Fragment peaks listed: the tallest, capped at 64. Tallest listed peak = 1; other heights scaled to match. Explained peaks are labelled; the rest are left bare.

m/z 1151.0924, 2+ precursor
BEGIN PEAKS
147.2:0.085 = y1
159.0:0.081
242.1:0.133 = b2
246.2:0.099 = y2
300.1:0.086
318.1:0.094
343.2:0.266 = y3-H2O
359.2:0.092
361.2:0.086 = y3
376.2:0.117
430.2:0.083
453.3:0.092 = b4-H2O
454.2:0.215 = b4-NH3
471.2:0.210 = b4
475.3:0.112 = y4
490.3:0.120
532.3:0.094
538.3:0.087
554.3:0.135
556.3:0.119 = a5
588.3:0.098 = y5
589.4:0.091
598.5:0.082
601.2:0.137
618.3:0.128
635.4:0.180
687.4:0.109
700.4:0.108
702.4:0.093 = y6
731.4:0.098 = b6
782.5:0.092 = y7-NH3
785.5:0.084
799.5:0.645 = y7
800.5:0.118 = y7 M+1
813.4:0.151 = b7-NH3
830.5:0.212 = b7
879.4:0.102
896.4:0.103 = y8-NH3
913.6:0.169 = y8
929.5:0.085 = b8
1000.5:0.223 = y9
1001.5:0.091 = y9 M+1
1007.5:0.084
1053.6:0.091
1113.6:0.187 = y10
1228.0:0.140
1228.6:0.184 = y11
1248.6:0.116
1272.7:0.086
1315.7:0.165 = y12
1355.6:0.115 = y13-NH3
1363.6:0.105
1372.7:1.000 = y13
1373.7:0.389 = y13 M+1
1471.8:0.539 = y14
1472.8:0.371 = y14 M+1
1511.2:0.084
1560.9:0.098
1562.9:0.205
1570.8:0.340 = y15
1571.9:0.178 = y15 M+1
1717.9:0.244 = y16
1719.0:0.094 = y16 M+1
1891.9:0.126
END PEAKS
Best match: IQNDLFVVGSDLSNPNLNDVK (confidence 99%)
Modifications: none; Error: +2.3 ppm; Share of listed intensity explained: 70%; Backbone bonds with an ion: 18 of 20; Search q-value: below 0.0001; Source protein: ATP--cobalamin adenosyltransferase (Nmar_0858, A9A1B9); Measured neutral mass: 2300.170 Da; Stretches of unproven order: I1-Q2, N3-D4

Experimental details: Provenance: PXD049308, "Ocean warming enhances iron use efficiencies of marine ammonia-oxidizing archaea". This one is from Nitrosopumilus maritimus SCM1. Experimental condition: strain: SCM1; material: whole cells; medium: trace metal clean medium with 1 mM ammonia. Digested with trypsin. MS used: Orbitrap Fusion. Expect fragment mass errors of up to 0.5 m/z.